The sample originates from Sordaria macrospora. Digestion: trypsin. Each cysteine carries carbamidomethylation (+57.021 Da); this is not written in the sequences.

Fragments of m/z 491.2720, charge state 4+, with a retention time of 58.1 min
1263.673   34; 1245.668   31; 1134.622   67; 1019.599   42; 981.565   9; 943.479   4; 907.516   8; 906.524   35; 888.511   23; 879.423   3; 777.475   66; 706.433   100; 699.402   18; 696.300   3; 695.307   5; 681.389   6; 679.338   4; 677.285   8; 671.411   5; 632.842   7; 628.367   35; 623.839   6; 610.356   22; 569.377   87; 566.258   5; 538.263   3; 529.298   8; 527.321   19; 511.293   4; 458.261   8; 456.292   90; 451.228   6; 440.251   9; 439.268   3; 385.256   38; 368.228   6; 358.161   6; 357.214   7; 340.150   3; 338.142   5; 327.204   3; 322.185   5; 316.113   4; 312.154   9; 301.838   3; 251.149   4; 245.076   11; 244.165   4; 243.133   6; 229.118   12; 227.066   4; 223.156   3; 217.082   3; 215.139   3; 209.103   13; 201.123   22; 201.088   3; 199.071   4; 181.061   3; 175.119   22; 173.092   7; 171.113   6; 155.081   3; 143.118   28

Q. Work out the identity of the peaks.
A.
y1 175.119
y3 385.256
y4 456.292
y5 569.377
y6 706.433
y7 777.475
y8 906.524
y9 1019.599
y10 1134.622
y11 1263.673
b2 171.113
b5 527.321
b6 628.367
b7 699.402
b9 943.479
y3-17 368.228
y4-17 439.268
y8-18 888.511
y11-18 1245.668
b6-18 610.356
b7-18 681.389
a2 143.118
a7 671.411
internal TA-18 155.081
internal TA 173.092
internal DT-18 199.071
internal AE 201.088
internal LD-28 201.123
internal AH 209.103
internal LE-28 215.139
internal DT 217.082
internal HI-28 223.156
internal ED-18 227.066
internal LD 229.118
internal LE 243.133
internal ED 245.076
internal HI 251.149
internal AED 316.113
internal AHI 322.185
internal EDL-18 340.150
internal KLD 357.214
internal EDL 358.161
internal LEAH 451.228
internal KLDT 458.261

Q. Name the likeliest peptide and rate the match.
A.
- GLKLDTAEDLEAHIAPLR (prob. 99%)